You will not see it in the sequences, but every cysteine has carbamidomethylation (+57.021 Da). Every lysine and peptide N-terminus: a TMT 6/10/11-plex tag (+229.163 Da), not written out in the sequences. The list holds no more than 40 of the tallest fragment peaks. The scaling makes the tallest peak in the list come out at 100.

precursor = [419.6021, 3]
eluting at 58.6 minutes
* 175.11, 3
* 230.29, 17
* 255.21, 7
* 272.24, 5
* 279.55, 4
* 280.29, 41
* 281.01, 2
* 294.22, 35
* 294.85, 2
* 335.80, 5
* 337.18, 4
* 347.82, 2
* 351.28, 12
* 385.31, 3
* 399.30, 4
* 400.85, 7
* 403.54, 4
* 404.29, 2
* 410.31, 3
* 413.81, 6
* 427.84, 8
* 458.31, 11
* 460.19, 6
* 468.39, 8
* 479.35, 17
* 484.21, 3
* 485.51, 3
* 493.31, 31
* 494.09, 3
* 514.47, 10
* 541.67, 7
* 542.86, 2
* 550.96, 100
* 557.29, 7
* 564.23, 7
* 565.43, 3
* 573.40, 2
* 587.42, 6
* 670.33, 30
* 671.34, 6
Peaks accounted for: 175.11 [y1]; 272.24 [y2]; 294.22 [b1++]; 335.80 [y6++]; 399.30 [b3++]; 427.84 [b4++]; 460.19 [y4]; 493.31 [b5++]; 573.40 [y5]; 587.42 [b1]; 670.33 [y6]; 671.34 [y6 iso1]
Best match: KPLGMPR
Confidence: confident, 99%
Other candidates: none found
Molecular formula: C51[13C]8H103N13[15N]2O12S; Monoisotopic mass: 1255.7840 Da; Error: +0.3 ppm; Share of listed intensity explained: 32%; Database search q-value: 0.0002; Organism: Paratrimastix pyriformis

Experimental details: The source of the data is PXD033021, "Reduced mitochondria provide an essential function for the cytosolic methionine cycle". The sample was taken from Paratrimastix pyriformis. Sample conditions: material: cells; tmt channels: differential centrifugation subcellular fractions (LOPIT). Digestion of the proteins employed trypsin. Spectra were acquired by CID fragmentation; the instrument was Orbitrap Fusion. Fragment masses are of low resolution, good to about 0.5 m/z.